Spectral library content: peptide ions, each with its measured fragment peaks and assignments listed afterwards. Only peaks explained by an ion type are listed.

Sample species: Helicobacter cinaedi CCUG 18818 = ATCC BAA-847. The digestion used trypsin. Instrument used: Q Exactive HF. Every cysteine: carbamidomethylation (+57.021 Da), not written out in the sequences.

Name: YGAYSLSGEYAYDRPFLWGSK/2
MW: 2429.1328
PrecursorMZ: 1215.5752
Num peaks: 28
129.102 15 y1-H2O
136.076 62 immonium Y
147.113 19 y1
221.092 71 b2
234.145 21 y2
291.166 45 y3
292.129 100 b3
379.161 17 int. GAYS
477.245 52 y4
524.208 11 b5-H2O
542.221 11 b5
590.328 16 y5
834.452 22 y7
888.424 13 y15²⁺
988.477 19 y17²⁺
990.553 63 y8
1070.013 12 y18²⁺
1070.515 18 y18²⁺ M+1
1105.571 28 y9
1207.070 14 p-NH3²⁺
1268.644 35 y10
1339.679 38 y11
1502.748 43 y12
1631.800 14 y13
1688.804 45 y14
1775.845 71 y15
1888.928 15 y16
1975.949 17 y17
Chance of being right: 0.99